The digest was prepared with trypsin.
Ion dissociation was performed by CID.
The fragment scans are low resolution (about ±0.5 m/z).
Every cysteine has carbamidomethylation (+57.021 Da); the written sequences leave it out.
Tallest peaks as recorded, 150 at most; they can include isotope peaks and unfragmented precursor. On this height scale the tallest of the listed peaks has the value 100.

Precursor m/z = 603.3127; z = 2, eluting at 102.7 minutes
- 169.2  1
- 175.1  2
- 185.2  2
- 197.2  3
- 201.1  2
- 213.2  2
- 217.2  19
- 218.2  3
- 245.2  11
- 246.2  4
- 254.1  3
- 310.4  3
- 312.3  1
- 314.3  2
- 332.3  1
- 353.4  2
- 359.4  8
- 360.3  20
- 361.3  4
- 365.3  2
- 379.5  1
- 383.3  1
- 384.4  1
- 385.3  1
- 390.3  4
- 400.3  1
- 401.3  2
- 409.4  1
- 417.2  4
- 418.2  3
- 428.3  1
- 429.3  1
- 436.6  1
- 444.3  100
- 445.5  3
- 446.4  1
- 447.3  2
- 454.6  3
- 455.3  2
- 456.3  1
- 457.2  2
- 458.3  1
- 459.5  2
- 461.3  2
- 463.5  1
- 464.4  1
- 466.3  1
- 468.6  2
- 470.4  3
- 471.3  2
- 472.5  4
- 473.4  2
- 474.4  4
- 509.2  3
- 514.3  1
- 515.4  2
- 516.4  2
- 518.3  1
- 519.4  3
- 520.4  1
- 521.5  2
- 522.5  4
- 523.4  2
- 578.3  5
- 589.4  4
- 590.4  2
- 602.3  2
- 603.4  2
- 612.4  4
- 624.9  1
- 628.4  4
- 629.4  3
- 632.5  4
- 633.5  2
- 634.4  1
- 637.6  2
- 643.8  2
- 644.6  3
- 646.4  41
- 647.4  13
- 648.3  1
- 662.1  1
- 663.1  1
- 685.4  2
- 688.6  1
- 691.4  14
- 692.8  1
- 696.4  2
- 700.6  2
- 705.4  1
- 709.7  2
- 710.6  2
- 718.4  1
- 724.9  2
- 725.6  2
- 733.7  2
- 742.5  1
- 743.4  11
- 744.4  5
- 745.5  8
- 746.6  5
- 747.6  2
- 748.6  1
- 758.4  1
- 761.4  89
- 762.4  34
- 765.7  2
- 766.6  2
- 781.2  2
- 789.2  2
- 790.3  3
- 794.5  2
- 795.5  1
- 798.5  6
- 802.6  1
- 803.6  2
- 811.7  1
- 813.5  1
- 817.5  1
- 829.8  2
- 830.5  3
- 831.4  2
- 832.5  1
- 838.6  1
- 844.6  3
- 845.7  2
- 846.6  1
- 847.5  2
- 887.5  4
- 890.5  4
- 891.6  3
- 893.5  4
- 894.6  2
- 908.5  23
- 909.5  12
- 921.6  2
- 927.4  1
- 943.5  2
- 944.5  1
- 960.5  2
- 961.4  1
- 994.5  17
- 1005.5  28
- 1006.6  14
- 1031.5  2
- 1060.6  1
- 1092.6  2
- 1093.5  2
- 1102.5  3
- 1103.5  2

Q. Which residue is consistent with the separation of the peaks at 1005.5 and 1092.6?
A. Observed difference: 87.1. Matching residue: serine (S). Residue mass: 87.0.

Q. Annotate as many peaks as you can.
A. y1+ 175.1, y2+ 246.2, y3+ 359.4, y6+ 646.4, y7+ 761.4, y8+ 908.5, y9+ 1005.5, y10+ 1092.6, b2+ 201.1, b10+ 1031.5, y4-H2O+ 470.4, y6-H2O+ 628.4, y7-H2O+ 743.4, y8-H2O+ 890.5, y6+ isotope 647.4, y7+ isotope 762.4, y8-H2O+ isotope 891.6, y8+ isotope 909.5, y9+ isotope 1006.6, y10+ isotope 1093.5

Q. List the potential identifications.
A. ISPFDGTELAR
Est. probability: 99%
Other candidates: -

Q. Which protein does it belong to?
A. Aldehyde dehydrogenase (B9G79_15495, A0A1Z3NBP2, Bdellovibrio bacteriovorus), residues 23 to 33.

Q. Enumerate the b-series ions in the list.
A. b2 and b10.

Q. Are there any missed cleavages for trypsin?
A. There are none.